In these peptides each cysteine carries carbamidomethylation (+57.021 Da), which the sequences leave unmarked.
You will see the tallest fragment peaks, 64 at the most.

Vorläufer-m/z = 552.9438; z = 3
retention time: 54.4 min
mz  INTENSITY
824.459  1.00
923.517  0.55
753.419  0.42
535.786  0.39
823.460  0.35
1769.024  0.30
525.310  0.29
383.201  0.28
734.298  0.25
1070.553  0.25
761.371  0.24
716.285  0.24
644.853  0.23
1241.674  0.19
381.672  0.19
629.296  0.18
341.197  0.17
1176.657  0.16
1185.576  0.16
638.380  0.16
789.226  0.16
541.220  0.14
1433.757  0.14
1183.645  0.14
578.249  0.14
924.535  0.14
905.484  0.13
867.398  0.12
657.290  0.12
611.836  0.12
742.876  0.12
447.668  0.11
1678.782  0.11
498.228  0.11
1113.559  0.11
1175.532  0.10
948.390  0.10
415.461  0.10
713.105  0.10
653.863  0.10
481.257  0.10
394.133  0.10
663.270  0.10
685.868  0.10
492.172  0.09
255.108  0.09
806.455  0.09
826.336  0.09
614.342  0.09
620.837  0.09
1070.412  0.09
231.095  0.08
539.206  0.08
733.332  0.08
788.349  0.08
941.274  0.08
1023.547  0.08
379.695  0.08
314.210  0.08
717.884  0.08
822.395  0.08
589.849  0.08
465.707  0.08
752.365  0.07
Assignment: ASEEGIM[Oxidation]VADIIAGHK
Estimated confidence: 0.99
Modified residues: oxidation on M7
Molecular formula: C70H117N19O25S
Monoisotopic mass: 1655.8189 Da
Share of listed intensity explained: 38%
Bond coverage: 8 of 15
Residues whose order the peaks leave open: A1-E4, D10-I11, I12-A13, G14-K16
Peak labels:
341.197: y3+
525.310: y5+
753.419: y7+
824.459: y8+
923.517: y9+
1070.553: y10+
535.786: y10++
1183.645: y11+
620.837: y12++
734.298: b7+
806.455: y8-H2O+
611.836: y12-H2O++
716.285: b7-H2O+

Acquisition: Enzyme used for proteolysis: trypsin. Analysis was carried out on timsTOF Pro.